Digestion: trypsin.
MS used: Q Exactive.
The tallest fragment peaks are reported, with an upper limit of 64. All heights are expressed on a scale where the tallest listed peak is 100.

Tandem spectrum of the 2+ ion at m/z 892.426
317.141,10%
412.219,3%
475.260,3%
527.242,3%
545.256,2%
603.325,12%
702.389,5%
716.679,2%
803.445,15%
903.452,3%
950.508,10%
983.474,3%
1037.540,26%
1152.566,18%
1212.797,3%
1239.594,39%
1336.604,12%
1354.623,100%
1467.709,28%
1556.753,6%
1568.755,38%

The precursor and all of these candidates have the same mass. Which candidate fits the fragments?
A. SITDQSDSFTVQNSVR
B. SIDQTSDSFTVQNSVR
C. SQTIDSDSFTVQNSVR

SQTIDSDSFTVQNSVR, option C. Matched b and y ions: 9 for A, 9 for B and 13 for C.

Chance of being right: 99%
Peak assignments:
| m/z | ion |
|---|---|
| 317.14 | b3 |
| 412.22 | b4-18 |
| 475.26 | y4 |
| 527.24 | b5-18 |
| 545.26 | b5 |
| 603.33 | y5 |
| 702.39 | y6 |
| 803.45 | y7 |
| 950.51 | y8 |
| 1037.54 | y9 |
| 1152.57 | y10 |
| 1239.59 | y11 |
| 1336.60 | y12-18 |
| 1354.62 | y12 |
| 1467.71 | y13 |
| 1568.76 | y14 |